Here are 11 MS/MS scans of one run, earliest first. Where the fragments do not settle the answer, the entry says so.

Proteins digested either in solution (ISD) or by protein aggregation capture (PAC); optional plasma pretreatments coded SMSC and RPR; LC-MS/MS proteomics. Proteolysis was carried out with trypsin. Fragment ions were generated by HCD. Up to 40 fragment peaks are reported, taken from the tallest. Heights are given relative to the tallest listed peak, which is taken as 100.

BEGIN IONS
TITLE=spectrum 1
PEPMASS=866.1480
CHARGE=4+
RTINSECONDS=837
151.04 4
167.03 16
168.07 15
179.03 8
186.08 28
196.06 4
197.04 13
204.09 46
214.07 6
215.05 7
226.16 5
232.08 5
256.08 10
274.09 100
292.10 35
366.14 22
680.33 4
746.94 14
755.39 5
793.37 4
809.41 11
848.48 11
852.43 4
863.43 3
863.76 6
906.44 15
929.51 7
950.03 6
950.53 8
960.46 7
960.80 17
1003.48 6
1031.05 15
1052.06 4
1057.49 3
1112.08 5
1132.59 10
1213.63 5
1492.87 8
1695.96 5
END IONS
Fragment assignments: -
ID: not identified

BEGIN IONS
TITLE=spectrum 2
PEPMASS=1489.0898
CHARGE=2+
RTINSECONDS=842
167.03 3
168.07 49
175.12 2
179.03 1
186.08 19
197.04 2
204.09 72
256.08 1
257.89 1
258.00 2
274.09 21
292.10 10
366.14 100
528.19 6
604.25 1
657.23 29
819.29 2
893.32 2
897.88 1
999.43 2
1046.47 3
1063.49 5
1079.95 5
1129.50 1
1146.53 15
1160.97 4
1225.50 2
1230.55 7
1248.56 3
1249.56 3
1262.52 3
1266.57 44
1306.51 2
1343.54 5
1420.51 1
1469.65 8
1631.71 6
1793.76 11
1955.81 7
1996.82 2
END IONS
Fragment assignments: -
ID: no peptide assigned

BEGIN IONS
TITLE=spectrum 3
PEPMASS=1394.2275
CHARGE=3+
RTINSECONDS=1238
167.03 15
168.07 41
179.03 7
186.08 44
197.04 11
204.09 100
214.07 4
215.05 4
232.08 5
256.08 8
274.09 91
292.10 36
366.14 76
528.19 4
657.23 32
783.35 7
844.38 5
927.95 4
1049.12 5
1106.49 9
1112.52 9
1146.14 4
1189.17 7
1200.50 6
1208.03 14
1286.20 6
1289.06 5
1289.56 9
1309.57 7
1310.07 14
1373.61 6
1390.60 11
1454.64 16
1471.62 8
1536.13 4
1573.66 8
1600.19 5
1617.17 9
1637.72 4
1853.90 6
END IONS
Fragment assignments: -
ID: none found

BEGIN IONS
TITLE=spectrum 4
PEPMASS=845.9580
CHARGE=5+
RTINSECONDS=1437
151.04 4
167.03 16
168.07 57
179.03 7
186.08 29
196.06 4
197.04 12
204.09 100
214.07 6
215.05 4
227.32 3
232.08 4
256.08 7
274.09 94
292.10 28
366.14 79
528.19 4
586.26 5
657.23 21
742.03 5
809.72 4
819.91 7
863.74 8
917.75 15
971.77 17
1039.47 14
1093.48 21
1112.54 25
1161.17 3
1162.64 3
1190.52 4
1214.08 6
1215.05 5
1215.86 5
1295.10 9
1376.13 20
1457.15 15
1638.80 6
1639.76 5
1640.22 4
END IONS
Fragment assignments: -
ID: none found

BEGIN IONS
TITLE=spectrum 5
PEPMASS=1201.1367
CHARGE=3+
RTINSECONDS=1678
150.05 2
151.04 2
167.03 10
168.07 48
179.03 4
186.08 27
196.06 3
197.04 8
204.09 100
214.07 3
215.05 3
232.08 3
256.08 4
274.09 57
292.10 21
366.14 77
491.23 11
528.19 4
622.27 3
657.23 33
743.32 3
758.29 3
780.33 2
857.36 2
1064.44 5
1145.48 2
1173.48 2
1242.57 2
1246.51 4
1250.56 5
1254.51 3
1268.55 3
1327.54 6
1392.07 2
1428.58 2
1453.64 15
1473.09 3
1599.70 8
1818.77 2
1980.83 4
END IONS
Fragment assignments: oxonium HexNAc-2H2O 168.07 | oxonium HexNAc-H2O 186.08 | oxonium HexNAc 204.09 | oxonium NeuAc-H2O 274.09 | oxonium NeuAc 292.10 | oxonium HexHexNAc 366.14 | y4 491.23 | oxonium Hex2HexNAc 528.19 | y5 622.27 | oxonium HexHexNAcNeuAc 657.23 | b7-NH3 743.32 | y7 780.33 | Y0 1250.56 | Y1 1453.64 | Y1+Fuc 1599.70 | Y3 1818.77 | Y4 1980.83
ID: LGN(HexNAc4Hex5Fuc1NeuAc2)WSAMPSC(cam)K
Estimated confidence: very likely, 90%
PTMs: an N-glycan of composition HexNAc4Hex5Fuc1NeuAc2 on N3 and carbamidomethylation on C10 | Error: -0.1 ppm | Backbone bonds with an ion: 3 of 10 | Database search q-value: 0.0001 | Residues the ladder does not order: L1-W4, S5-A6, P8-K11

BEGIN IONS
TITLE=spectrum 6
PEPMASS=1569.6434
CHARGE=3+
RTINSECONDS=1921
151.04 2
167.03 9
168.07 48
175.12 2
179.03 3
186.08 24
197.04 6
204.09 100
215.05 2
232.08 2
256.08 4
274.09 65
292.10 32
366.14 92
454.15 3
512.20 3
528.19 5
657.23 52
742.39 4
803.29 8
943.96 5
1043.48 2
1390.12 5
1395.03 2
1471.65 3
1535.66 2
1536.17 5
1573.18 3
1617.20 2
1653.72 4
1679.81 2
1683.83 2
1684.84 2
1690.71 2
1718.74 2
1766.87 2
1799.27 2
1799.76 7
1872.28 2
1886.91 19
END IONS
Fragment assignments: oxonium HexNAc-2H2O 168.07 | y1 175.12 | oxonium HexNAc-H2O 186.08 | oxonium HexNAc 204.09 | oxonium NeuAc-H2O 274.09 | oxonium NeuAc 292.10 | oxonium HexHexNAc 366.14 | oxonium Hex2HexNAc 528.19 | oxonium HexHexNAcNeuAc 657.23 | y5 742.39 | Y1²⁺ 943.96 | y8 1043.48 | Y0 1683.83 | Y0+i 1684.84 | Y1 1886.91
ID: LANLTQGEDQYYLR carrying about 3023 Da of N-glycan of unsettled composition
Estimated confidence: very likely, 90%

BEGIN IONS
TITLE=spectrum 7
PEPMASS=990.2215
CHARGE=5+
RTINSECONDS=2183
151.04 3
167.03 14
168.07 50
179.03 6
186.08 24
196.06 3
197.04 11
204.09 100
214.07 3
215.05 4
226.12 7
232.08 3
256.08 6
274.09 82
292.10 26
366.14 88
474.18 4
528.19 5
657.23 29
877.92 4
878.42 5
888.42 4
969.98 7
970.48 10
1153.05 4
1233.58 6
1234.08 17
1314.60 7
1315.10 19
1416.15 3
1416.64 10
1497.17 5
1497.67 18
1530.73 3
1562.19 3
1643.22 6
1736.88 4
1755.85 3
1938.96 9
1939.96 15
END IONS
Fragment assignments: -
ID: unassigned

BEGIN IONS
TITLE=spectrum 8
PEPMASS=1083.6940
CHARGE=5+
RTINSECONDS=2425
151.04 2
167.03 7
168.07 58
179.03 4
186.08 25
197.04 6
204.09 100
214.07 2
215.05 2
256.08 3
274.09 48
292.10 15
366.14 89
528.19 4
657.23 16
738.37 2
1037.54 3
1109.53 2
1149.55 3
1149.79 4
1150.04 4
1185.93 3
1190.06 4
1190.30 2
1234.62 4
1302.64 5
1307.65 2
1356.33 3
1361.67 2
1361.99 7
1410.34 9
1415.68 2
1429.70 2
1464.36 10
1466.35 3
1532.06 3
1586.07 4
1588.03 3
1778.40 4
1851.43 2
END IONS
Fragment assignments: -
ID: unidentified

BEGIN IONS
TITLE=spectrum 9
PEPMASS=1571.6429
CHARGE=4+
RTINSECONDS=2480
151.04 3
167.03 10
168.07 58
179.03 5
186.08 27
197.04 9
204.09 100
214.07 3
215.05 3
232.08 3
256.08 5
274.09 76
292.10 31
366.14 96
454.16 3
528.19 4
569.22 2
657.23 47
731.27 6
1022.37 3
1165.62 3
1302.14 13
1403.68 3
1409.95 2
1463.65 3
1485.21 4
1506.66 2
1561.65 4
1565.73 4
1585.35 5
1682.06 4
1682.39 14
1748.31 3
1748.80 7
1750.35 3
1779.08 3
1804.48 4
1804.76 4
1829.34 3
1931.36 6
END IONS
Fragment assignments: -
ID: none found

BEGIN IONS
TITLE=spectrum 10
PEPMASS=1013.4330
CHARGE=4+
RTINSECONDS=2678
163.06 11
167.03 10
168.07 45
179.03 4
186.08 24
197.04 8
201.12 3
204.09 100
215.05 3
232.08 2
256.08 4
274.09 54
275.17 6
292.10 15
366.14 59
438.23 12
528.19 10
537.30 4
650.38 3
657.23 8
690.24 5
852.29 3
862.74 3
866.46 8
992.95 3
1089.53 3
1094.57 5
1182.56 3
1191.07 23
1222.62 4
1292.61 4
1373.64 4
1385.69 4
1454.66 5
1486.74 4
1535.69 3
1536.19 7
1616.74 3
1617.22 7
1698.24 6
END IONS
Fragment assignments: oxonium HexNAc-2H2O 168.07 | oxonium HexNAc-H2O 186.08 | b2 201.12 | oxonium HexNAc 204.09 | oxonium NeuAc-H2O 274.09 | y3 275.17 | oxonium NeuAc 292.10 | oxonium HexHexNAc 366.14 | y4 438.23 | oxonium Hex2HexNAc 528.19 | y5 537.30 | y6 650.38 | oxonium HexHexNAcNeuAc 657.23 | y8 866.46 | Y0²⁺ 1089.53 | y10 1094.57 | Y1²⁺ 1191.07 | y11 1222.62 | Y2²⁺ 1292.61 | Y3²⁺ 1373.64 | y12 1385.69 | Y4²⁺ 1454.66 | y13 1486.74 | Y5²⁺ 1535.69 | Y5²⁺+i 1536.19
ID: SLTFN(HexNAc3Hex6NeuAc1)ETYQDISELVYGAK
Estimated confidence: very likely, 90%
PTMs: an N-glycan of composition HexNAc3Hex6NeuAc1 on N5 | Error: -0.1 ppm | Backbone bonds with an ion: 10 of 18 | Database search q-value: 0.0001 | Residues the ladder does not order: S1-L2, T3-E6, D10-I11, S12-E13, G17-K19

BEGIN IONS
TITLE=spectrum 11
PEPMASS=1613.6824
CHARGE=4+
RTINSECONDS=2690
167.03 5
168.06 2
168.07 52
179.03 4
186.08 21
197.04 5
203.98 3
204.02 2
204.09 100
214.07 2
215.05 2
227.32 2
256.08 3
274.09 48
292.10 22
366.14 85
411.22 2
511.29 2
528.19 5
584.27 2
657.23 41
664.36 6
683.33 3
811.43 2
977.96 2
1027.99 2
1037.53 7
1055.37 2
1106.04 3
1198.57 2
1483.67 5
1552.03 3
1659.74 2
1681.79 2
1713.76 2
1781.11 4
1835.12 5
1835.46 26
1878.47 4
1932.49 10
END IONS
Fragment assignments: oxonium HexNAc-2H2O 168.07 | oxonium HexNAc-H2O 186.08 | oxonium HexNAc 204.09 | oxonium NeuAc-H2O 274.09 | oxonium NeuAc 292.10 | oxonium HexHexNAc 366.14 | y3 411.22 | oxonium Hex2HexNAc 528.19 | b7 584.27 | oxonium HexHexNAcNeuAc 657.23 | y6 664.36 | b8 683.33 | y7 811.43 | y18²⁺ 1027.99 | y9 1037.53 | Y4³⁺ 1659.74 | Y5³⁺ 1713.76
ID: GDSGGPLVC(cam)MDANN(HexNAc4Hex5NeuAc2)VTYVWGVVSWGENC(cam)GKPEFPGVYTK
Estimated confidence: very likely, 90%
PTMs: carbamidomethylation on C9, an N-glycan of composition HexNAc4Hex5NeuAc2 on N14 and carbamidomethylation on C28 | Error: +0.7 ppm | Backbone bonds with an ion: 7 of 38 | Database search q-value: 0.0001 | Residues the ladder does not order: G1-L7, C9-V21, V22-K30, P31-E32, P34-V36, Y37-K39